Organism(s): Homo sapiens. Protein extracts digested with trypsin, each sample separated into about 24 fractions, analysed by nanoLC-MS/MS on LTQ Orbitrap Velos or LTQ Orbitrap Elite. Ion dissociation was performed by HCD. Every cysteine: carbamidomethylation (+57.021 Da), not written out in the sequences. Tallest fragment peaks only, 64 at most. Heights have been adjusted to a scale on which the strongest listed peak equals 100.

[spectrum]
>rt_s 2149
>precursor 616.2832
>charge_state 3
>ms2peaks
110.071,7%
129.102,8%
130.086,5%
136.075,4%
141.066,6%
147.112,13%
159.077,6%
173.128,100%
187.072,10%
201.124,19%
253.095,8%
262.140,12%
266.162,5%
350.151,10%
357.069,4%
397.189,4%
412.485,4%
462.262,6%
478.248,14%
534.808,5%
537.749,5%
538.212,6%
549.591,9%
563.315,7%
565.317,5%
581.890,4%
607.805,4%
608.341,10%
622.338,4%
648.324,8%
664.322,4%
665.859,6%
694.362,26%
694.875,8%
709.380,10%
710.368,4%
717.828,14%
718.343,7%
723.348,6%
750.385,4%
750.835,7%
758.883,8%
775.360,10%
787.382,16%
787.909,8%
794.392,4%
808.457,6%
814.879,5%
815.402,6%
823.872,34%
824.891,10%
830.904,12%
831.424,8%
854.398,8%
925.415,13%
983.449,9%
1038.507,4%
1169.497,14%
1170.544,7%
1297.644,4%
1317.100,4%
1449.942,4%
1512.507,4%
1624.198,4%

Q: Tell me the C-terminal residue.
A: Lysine [K].

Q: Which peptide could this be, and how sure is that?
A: SLPDHKWEMCTSIDK
Reliability: 99%
Close rivals: none

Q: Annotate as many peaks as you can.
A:
110.071	imm H
129.102	y1-H2O
130.086	y1-NH3
147.112	y1
173.128	a2
201.124	b2
262.140	y2
462.262	y4
664.322	int(PDHKW)
717.828	y11 2+
723.348	y6
814.879	y13-H2O 2+
823.872	y13 2+
1169.497	y9

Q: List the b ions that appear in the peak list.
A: b2.

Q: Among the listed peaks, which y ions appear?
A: y1, y2, y4, y6, y9, y11 and y13.

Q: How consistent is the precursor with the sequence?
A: We calculate m/z 616.2869, so the error is -6.0 ppm.

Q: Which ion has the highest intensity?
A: m/z 173.128 is labelled a2, which refers to the first 2 residues (SL), charge 1+, minus CO.